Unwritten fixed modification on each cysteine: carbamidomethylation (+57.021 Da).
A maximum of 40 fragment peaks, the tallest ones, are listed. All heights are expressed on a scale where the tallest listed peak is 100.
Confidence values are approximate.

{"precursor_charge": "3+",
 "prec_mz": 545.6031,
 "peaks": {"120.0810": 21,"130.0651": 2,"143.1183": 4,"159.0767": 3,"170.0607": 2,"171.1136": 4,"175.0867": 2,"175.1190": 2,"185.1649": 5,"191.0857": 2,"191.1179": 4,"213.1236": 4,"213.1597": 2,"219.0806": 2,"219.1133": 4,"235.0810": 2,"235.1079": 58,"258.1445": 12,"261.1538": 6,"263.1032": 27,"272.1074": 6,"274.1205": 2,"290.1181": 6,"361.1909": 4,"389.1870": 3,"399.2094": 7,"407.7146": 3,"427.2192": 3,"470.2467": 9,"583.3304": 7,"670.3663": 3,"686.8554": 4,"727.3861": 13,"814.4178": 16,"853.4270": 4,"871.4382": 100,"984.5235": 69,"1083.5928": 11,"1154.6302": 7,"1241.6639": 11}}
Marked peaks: 120.0810 (imm. F), 143.1183 (internal AV-CO), 159.0767 (internal SA), 171.1136 (internal AV), 175.1190 (y1+), 185.1649 (internal VL-CO), 191.0857 (internal MS-CO), 213.1597 (internal VL), 219.0806 (internal MS), 235.1079 (a2+), 258.1445 (internal SAV), 263.1032 (b2+), 272.1074 (internal MSA-H2O), 290.1181 (internal MSA), 389.1870 (internal MSAV), 399.2094 (y3+), 407.7146 (y8++), 427.2192 (y9-H2O++), 470.2467 (y4+), 583.3304 (y5+), 670.3663 (y6+), 686.8554 (y14++), 727.3861 (y7+), 814.4178 (y8+), 853.4270 (y9-H2O+), 871.4382 (y9+), 984.5235 (y10+), 1083.5928 (y11+), 1154.6302 (y12+), 1241.6639 (y13+)
Putative peptide: DFMSAVLGSGSLAHSR
Match probability: 0.99
Calculated monoisotopic mass: 1633.7882 Da; Precursor error: -0.5 ppm; Explained intensity: 93%; Bond coverage: 13 of 15; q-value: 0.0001; Species: Trichoplusia ni; Neutral mass: 1633.787 Da; Order not shown by the fragments: D1-F2, H14-S15

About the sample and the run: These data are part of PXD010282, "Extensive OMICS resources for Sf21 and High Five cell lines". Species listed for the study: Spodoptera frugiperda and Trichoplusia ni. Sample details: strain: High Five; material: cells; extract: tryptic peptides, high pH reversed-phase prefractionated; method: MaxQuant Andromeda peak list, HCD FTMS. Proteins were digested with trypsin. Processing: isotope clusters collapsed and converted to charge 1; other peaks left as measured.